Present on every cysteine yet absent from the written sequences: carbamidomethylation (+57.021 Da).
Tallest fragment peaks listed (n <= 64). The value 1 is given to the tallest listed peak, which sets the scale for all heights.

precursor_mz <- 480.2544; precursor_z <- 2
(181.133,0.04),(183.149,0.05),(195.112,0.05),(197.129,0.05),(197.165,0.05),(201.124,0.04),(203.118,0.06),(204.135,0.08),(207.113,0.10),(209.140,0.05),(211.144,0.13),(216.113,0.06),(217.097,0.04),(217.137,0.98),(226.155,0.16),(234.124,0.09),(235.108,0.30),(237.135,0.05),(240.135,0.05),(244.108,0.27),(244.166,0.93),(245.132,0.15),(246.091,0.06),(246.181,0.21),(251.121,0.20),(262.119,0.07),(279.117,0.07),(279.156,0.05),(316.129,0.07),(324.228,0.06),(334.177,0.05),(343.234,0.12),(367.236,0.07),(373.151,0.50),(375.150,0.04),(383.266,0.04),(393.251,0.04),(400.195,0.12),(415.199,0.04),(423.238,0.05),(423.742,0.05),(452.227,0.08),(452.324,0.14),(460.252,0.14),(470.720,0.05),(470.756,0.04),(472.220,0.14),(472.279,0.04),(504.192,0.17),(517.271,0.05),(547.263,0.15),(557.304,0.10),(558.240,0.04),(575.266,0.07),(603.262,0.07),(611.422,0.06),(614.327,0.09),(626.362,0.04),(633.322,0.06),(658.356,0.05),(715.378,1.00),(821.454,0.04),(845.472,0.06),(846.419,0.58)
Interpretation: IMGWEVPK (confidence 0.99)
PTMs: none; Calculated monoisotopic mass: 958.4946 Da; Precursor error: -0.4 ppm; Explained intensity: 60%; Bonds covered: 6 of 7; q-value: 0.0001; From protein: MICOS complex subunit MIC12 (CTHT_0051960, G0SDJ0)
Annotated peaks:
197.13: int VP
216.11: int GW-CO
217.14: a2
226.16: y2-H2O
244.11: int GW
244.17: y2
245.13: b2
316.13: int WE
343.23: y3
373.15: int GWE
375.15: int MGW
415.20: y7-NH3++
472.22: int GWEV
472.28: y4
504.19: int MGWE
658.36: y5
715.38: y6
846.42: y7

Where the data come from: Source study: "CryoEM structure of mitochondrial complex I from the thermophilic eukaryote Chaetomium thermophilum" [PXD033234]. Material from Thermochaetoides thermophila was analysed. Peptides were produced with trypsin as the protease. Acquisition: HCD on Orbitrap Fusion Lumos.